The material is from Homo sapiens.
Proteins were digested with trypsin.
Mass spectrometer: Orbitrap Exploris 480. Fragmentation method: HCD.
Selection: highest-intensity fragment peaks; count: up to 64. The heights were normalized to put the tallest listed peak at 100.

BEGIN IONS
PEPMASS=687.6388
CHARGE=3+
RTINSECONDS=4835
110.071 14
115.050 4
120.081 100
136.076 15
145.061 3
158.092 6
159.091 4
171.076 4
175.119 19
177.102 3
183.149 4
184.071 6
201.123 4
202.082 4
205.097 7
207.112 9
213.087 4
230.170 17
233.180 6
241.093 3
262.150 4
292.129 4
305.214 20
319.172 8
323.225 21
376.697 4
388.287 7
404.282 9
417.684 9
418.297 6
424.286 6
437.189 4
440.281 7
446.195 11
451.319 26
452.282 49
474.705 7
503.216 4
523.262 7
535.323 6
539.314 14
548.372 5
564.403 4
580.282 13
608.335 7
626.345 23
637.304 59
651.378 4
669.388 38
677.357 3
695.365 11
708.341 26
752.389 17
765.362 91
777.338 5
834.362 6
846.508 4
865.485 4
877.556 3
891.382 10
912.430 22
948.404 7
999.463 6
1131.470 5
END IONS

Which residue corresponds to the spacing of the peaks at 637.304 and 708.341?
The gap equals 71.037 and corresponds to alanine (A), which has a residue mass of 71.037.

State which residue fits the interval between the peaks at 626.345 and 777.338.
The gap comes to 150.993. The residue that fits is cysteine (C) with trioxidation, residue mass 150.994.

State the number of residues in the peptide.
20 amino acid residues.

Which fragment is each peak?
115.050 is int. GG; 120.081 is immonium F; 145.061 is int. GS; 158.092 is y1-NH3; 175.119 is y1; 177.102 is int. FG-CO; 184.071 is int. GGS-H2O; 202.082 is int. GGS; 205.097 is int. FG; 262.150 is y2; 292.129 is int. GSF; 305.214 is tag ion; 319.172 is y3; 424.286 is a1; 452.282 is b1; 523.262 is y5; 539.314 is b2; 580.282 is y6; 608.335 is b3-H2O; 626.345 is b3; 637.304 is y7; 708.341 is y8; 765.362 is y9; 777.338 is b4; 834.362 is b5; 891.382 is b6; 912.430 is y10; 948.404 is b7; 999.463 is y11; 1131.470 is b10-H2O

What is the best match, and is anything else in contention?
[TMTpro]-FSSC[Trioxidation]GGGGGSFGAGGGFGSR
Estimated confidence: highly likely, 90%
Other candidates: none close